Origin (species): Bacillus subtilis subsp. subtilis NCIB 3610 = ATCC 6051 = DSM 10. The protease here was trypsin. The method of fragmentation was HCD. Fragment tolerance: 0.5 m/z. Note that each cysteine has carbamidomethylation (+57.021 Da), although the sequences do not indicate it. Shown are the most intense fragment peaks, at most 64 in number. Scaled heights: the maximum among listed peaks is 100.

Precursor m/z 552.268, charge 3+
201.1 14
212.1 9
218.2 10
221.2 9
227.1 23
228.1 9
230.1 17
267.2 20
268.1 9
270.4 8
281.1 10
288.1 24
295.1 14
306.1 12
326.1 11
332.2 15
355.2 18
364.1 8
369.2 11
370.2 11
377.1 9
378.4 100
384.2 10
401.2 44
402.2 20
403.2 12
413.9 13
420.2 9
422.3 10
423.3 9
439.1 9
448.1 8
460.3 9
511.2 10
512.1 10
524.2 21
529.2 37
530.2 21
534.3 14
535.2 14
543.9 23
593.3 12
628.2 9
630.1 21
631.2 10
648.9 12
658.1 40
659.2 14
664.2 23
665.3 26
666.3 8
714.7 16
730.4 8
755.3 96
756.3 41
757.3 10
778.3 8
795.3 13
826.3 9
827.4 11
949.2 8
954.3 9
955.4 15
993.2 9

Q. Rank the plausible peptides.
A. GTFFFTGAAPEQPER
Match confidence: firm, 99%
Also possible: none in contention

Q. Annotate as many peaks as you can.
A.
| m/z | ion |
|---|---|
| 401.2 | y3+ |
| 529.2 | y4+ |
| 658.1 | y5+ |
| 755.3 | y6+ |
| 378.4 | y6++ |
| 826.3 | y7+ |
| 413.9 | y7++ |
| 954.3 | y9+ |
| 306.1 | b3+ |
| 511.2 | y4-H2O+ |
| 288.1 | b3-H2O+ |
| 659.2 | y5+ isotope |
| 756.3 | y6+ isotope |